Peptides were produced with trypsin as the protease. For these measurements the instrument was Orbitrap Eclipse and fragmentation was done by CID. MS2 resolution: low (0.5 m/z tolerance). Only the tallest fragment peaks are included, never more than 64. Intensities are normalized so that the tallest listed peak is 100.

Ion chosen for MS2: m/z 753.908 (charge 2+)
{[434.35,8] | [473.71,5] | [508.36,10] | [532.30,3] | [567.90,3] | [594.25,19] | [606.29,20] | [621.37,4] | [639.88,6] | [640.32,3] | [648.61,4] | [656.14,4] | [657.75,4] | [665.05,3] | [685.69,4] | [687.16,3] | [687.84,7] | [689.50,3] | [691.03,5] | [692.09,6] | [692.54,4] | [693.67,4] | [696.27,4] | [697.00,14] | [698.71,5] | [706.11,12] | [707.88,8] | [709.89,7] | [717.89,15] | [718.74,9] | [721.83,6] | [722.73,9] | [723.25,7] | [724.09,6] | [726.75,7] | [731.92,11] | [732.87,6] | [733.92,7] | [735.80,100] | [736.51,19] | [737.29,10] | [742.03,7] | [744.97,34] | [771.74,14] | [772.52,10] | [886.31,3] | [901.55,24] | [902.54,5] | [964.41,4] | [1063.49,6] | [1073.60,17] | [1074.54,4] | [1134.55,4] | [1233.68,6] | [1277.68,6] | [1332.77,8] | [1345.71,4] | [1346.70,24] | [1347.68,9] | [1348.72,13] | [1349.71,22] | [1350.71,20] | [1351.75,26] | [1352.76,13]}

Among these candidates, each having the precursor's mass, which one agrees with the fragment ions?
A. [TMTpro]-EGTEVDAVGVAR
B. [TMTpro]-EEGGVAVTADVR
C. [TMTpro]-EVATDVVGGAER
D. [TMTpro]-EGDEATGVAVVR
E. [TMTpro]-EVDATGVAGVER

Choice D, [TMTpro]-EGDEATGVAVVR.

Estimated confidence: very high, 99%
Assigned peaks:
744.97,p-H2O 2+
901.55,y9
606.29,b3
1073.60,y11
772.52,y8
434.35,b1
1332.77,b11
1233.68,b10
1063.49,b8
902.54,y9 13C
1134.55,b9
964.41,b7
1074.54,y11 13C